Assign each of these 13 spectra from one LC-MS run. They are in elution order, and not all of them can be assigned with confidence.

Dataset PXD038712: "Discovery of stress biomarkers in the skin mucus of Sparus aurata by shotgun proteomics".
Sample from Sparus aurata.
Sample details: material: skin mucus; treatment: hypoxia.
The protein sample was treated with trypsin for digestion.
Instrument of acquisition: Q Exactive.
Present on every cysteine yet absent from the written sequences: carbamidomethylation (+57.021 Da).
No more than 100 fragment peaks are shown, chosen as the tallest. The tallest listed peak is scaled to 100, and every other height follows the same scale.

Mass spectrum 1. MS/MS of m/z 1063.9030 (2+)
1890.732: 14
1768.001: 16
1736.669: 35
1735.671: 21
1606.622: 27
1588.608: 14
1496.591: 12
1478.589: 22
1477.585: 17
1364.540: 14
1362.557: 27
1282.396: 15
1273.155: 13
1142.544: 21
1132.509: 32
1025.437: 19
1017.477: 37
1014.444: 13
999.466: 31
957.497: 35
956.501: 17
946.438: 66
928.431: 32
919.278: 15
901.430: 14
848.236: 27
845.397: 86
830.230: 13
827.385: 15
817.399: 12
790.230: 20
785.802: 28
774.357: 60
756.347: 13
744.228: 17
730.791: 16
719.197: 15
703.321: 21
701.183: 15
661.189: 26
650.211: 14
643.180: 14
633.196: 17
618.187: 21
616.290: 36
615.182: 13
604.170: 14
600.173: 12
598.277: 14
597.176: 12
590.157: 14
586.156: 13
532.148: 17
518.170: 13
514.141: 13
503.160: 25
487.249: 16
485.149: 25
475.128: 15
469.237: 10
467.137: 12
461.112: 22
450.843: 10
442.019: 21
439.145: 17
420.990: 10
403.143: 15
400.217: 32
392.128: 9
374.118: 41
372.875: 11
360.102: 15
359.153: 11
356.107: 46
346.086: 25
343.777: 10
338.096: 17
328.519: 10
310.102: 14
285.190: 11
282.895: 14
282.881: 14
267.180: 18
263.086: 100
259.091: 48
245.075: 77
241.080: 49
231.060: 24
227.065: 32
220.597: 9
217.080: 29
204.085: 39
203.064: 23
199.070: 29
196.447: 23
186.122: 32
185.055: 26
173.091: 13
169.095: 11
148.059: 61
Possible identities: unassigned
Precursor neutral mass: 2125.791 Da

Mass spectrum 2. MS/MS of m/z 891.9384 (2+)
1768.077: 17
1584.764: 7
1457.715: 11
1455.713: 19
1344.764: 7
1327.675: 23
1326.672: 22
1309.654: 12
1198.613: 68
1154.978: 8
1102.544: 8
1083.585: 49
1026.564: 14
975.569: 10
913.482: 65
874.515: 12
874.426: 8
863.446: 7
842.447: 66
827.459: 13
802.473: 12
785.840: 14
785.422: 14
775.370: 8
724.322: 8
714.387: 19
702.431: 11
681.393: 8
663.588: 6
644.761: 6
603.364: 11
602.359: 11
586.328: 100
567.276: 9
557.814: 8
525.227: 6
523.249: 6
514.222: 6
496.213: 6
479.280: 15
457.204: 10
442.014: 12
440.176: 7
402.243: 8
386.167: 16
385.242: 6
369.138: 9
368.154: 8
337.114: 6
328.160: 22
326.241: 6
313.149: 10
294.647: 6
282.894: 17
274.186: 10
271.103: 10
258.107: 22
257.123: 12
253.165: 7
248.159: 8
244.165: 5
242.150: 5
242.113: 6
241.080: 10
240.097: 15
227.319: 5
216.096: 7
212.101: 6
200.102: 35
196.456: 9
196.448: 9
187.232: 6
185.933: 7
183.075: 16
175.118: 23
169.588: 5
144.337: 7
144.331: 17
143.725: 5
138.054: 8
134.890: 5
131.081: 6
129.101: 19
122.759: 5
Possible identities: not identified
Precursor neutral mass: 1781.862 Da

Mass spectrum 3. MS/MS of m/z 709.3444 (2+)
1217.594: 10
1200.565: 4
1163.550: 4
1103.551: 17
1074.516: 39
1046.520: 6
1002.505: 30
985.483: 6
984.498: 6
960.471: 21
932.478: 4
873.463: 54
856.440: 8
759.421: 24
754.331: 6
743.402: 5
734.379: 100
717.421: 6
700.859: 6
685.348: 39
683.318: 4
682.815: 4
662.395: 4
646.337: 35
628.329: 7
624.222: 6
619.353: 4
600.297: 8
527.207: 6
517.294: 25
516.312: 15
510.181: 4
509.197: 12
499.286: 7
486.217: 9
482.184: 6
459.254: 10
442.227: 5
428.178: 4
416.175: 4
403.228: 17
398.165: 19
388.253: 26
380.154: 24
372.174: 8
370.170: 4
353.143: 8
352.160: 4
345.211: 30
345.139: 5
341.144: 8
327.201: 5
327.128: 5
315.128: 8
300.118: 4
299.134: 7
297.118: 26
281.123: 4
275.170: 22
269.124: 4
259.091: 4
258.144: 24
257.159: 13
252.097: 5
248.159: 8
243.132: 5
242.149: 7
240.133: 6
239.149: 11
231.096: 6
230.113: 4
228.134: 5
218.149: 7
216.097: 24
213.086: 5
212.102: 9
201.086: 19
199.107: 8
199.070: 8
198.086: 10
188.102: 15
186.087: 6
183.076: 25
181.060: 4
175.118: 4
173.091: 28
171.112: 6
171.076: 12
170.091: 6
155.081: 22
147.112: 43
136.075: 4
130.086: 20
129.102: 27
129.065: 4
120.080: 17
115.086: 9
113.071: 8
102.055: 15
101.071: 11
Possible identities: {"SQAEEELERAQK": "85%"}
Protein: Myc box-dependent-interacting protein 1 (BIN1, A0A671Z4Q2) | Protein positions: 205-216 | Precursor neutral mass: 1416.674 Da | Order taken from the database: S1-Q2, A3-E4, E5-A10
Annotated peaks:
- imm. Q, 101.07
- imm. E, 102.06
- y1-H2O, 129.10
- y1-NH3, 130.09
- y1, 147.11
- a2, 188.10
- b2-H2O, 198.09
- b2-NH3, 199.07
- b2, 216.10
- y2-H2O, 257.16
- y2-NH3, 258.14
- b3-H2O, 269.12
- y2, 275.17
- internal-EEL, 372.17
- b4-H2O, 398.17
- b4, 416.18
- b5-H2O, 527.21
- y7-NH3, 856.44
- y8-H2O, 984.50
- y8-NH3, 985.48

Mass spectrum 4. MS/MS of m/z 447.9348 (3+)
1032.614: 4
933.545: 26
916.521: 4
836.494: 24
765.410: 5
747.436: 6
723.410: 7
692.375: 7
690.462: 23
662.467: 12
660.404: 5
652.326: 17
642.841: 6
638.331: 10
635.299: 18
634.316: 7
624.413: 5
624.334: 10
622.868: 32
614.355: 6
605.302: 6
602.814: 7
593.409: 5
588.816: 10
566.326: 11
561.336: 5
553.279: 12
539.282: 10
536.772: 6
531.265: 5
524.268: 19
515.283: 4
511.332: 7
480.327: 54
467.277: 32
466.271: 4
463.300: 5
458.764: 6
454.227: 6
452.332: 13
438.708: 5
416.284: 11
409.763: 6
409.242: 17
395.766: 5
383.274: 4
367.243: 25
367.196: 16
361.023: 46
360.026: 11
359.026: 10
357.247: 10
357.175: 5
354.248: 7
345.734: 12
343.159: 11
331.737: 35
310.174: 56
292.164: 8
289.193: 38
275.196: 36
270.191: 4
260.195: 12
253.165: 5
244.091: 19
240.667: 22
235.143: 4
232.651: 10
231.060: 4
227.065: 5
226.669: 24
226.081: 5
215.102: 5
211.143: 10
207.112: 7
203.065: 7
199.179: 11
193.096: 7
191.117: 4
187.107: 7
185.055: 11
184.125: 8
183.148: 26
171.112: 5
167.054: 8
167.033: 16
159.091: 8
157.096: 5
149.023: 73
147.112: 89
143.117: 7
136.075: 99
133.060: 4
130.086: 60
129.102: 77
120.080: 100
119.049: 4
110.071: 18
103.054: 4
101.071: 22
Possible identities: no peptide assigned
Precursor neutral mass: 1340.783 Da

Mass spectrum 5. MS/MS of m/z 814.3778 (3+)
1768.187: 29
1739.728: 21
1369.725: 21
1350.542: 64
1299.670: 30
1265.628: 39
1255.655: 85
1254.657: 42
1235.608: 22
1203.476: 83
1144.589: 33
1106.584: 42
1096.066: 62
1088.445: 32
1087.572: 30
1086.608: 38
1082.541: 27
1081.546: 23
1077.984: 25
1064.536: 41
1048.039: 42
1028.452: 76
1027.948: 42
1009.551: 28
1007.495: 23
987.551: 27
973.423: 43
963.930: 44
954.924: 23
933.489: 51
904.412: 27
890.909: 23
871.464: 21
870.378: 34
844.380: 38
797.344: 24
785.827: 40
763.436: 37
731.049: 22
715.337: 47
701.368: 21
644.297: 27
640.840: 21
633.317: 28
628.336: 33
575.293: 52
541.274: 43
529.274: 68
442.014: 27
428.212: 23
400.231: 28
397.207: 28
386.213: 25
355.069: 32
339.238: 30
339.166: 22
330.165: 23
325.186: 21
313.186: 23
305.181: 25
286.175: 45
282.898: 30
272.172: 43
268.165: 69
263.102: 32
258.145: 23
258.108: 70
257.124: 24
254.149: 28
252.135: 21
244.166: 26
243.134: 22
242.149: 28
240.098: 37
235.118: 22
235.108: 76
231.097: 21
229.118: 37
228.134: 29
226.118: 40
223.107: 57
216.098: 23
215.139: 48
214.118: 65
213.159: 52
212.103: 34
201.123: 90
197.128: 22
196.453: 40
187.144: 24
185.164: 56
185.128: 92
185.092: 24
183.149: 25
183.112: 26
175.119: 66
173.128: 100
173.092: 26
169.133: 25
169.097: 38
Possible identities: unknown
Precursor neutral mass: 2440.112 Da

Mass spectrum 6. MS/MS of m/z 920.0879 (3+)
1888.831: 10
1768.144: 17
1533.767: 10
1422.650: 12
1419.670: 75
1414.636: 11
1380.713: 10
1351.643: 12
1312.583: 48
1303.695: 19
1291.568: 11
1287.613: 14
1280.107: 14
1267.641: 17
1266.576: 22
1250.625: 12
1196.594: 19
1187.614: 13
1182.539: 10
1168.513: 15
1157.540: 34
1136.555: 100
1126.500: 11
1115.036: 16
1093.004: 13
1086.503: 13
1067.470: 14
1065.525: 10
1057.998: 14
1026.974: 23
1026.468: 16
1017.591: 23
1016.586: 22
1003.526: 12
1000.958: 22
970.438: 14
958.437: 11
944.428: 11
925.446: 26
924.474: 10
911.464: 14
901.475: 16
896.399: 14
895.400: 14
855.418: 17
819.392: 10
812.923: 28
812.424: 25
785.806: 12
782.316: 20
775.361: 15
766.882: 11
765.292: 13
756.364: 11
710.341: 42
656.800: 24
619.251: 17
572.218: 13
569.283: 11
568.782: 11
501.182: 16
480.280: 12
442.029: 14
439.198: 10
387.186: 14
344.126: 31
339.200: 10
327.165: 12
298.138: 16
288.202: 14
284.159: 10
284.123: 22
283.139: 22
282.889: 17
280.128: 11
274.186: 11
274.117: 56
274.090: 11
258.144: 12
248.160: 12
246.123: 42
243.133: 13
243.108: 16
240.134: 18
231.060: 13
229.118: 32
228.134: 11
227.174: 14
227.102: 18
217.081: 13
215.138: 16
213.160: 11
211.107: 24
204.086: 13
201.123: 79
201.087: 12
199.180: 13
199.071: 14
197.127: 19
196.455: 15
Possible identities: {"EVSEPMDFQYLPADPDEYRLSEK": "90%"}
Protein: V-rel avian reticuloendotheliosis viral oncogene homolog A (rela, A0A671TMQ7) | Protein positions: 280-302 | Precursor neutral mass: 2757.242 Da | Order taken from the database: E1-V2, S3-E4, P5-Y10, P12-D14, P15-D16, E17-K23
Annotated peaks:
- a2, 201.12
- b2-H2O, 211.11
- b2, 229.12
- y2-H2O, 258.14
- internal-PAD, 284.12
- b3-H2O, 298.14
- internal-PMD, 344.13
- internal-FQY, 439.20
- y9(2+), 568.78
- y9(2+) isotope, 569.28
- internal-PMDFQ, 619.25
- y12(2+), 710.34
- y13(2+), 766.88
- internal-PMDFQY, 782.32
- y7, 924.47
- y9, 1136.56
- y19(2+), 1157.54
- y12, 1419.67

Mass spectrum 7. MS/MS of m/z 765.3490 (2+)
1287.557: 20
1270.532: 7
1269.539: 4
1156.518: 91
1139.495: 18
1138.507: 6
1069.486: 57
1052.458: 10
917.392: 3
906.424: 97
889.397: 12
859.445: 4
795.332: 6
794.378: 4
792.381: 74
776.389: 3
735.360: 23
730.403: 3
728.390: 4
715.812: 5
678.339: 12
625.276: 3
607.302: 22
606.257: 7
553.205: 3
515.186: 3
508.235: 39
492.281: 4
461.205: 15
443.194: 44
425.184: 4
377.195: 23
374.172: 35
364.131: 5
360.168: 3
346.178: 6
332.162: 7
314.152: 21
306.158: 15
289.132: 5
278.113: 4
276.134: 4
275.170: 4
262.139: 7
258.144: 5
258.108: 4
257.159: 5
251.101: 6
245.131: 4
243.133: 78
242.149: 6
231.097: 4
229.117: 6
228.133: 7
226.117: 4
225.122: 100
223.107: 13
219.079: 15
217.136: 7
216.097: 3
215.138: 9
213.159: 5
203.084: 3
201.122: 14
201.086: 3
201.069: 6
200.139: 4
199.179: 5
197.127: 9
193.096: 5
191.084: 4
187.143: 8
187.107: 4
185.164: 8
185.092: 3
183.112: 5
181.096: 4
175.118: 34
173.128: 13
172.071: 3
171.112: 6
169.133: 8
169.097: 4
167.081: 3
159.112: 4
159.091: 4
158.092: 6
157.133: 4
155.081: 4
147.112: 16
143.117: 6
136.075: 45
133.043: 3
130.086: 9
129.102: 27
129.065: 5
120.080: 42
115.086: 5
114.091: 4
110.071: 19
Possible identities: none found
Precursor neutral mass: 1528.683 Da

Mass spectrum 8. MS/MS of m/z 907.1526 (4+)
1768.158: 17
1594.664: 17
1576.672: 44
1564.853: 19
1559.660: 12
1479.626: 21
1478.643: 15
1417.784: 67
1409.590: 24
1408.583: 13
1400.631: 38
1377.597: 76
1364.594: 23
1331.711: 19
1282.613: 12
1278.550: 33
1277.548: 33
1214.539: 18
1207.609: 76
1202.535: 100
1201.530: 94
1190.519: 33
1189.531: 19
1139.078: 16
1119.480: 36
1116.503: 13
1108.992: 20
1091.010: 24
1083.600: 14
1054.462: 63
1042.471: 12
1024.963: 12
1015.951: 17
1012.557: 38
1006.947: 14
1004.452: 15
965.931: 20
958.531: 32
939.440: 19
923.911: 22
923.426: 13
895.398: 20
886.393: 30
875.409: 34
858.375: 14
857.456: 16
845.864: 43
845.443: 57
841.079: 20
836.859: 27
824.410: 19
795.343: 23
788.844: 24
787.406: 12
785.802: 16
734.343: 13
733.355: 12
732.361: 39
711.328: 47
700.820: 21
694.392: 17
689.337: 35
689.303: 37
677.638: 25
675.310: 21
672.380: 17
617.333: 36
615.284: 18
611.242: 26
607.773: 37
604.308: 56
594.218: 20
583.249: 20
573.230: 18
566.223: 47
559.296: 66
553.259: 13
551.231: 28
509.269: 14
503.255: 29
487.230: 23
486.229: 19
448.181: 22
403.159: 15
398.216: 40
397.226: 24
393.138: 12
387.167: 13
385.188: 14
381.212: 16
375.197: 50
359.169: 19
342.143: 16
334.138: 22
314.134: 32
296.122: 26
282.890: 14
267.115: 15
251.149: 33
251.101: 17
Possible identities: no confident match
Precursor neutral mass: 3624.581 Da
Several fragments fit a peptide of similar m/z: FADNYFDDISDQFSK, 2+, precursor 906.39. Ions: b3 334.14, y3 381.21, b4 448.18, y4 509.27, b5 611.24, y6 711.33, y7 824.41, y8 939.44, y9 1054.46, y10 1201.53, y11 1364.59, y12 1478.64

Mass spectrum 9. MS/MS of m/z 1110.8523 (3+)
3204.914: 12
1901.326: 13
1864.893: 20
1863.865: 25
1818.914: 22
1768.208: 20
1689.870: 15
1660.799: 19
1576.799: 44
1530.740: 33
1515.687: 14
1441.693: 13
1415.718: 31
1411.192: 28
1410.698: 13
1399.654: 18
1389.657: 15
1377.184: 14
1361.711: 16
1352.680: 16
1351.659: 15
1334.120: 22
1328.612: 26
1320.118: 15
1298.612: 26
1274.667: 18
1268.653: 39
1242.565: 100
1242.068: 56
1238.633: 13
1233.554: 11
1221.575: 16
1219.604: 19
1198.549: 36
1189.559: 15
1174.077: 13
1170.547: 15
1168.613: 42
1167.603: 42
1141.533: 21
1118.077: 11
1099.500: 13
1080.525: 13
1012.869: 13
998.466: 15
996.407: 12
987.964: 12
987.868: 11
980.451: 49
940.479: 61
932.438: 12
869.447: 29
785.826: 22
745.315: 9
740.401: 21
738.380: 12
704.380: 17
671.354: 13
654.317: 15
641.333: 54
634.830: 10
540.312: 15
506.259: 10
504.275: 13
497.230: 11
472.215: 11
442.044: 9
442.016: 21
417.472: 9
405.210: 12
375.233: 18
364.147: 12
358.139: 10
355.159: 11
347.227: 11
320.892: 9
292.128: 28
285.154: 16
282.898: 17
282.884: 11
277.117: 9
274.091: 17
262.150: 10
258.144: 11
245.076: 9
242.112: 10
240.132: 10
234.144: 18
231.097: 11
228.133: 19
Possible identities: no peptide assigned
Precursor neutral mass: 3329.535 Da

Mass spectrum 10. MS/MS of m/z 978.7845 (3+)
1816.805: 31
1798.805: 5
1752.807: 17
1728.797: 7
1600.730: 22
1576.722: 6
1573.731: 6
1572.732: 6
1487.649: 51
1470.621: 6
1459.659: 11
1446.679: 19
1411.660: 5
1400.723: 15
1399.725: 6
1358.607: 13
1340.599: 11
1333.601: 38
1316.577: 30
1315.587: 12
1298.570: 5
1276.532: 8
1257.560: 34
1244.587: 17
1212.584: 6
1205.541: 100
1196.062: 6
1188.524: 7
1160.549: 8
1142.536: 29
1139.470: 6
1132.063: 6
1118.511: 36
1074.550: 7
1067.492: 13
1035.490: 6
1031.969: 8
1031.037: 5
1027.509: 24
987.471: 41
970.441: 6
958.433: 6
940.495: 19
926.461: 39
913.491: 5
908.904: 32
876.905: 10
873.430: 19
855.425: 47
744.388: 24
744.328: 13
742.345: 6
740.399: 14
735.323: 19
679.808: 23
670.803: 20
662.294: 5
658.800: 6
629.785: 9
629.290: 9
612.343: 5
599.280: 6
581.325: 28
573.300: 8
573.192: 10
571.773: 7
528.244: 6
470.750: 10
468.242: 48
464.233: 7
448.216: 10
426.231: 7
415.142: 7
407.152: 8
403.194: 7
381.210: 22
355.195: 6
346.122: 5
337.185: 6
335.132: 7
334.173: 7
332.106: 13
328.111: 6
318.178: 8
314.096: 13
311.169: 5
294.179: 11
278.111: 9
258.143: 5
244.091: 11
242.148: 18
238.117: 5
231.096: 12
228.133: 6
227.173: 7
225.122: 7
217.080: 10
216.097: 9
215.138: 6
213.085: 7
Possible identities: no peptide assigned
Precursor neutral mass: 2933.332 Da

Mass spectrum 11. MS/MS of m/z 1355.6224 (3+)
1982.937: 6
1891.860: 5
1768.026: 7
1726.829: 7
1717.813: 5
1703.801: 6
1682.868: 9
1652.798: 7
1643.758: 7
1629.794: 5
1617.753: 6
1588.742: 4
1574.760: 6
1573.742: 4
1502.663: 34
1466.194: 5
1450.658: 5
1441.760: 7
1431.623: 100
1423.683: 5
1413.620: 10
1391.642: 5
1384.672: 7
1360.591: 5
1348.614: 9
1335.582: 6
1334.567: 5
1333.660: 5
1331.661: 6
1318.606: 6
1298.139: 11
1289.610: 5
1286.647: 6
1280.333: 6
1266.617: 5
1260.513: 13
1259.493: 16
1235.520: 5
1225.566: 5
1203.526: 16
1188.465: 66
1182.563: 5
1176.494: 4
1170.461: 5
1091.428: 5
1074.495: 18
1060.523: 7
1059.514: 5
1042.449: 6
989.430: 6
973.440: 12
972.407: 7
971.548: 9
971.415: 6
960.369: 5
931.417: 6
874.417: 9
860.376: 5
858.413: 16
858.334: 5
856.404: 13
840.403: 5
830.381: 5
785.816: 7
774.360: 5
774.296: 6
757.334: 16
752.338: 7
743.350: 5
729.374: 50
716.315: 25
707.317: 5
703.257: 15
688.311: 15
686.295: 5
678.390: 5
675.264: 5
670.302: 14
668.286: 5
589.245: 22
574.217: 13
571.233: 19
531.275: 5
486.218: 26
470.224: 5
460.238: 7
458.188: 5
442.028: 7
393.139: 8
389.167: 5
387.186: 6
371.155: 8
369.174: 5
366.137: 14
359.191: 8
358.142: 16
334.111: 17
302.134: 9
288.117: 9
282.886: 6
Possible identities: unknown
Precursor neutral mass: 4063.845 Da

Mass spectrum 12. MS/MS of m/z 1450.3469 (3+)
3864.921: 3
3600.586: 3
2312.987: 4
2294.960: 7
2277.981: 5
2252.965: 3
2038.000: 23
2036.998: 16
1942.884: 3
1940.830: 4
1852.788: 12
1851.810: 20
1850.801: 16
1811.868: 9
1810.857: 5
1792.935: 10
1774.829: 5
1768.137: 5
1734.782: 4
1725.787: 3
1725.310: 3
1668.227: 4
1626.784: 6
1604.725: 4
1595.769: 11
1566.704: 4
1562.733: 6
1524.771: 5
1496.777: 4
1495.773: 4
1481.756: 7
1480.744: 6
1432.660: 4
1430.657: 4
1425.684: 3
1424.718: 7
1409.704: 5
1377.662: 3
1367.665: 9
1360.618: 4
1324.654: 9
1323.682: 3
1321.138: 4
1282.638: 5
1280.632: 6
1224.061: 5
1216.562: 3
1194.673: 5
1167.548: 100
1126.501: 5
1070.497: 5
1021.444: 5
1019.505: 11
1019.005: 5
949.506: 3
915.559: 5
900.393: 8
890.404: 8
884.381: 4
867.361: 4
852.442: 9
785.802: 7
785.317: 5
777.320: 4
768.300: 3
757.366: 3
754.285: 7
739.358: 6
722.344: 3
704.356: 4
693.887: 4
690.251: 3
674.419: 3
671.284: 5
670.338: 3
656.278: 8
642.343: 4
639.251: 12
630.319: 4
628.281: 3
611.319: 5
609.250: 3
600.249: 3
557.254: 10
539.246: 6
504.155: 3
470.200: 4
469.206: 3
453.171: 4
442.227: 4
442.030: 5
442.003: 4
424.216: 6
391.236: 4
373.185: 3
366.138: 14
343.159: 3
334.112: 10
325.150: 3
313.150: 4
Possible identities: unassigned
Precursor neutral mass: 4348.019 Da

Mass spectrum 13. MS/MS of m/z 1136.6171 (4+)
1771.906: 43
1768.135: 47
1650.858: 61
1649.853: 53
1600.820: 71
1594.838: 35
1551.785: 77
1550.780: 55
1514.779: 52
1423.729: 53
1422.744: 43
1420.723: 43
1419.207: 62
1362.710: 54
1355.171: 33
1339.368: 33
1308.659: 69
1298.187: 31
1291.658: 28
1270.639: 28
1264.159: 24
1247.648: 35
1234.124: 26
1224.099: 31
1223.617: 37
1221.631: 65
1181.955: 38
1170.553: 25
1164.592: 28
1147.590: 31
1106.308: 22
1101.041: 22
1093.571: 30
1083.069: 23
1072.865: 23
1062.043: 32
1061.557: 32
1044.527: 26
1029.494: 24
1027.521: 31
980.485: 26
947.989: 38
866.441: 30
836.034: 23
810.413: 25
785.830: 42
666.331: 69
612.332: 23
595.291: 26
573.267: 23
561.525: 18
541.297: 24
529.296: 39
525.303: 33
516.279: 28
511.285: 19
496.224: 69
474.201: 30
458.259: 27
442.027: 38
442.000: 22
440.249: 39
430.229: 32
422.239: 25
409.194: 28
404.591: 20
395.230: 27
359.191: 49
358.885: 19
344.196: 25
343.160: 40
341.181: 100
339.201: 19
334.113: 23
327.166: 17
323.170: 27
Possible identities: no peptide assigned
Precursor neutral mass: 4542.439 Da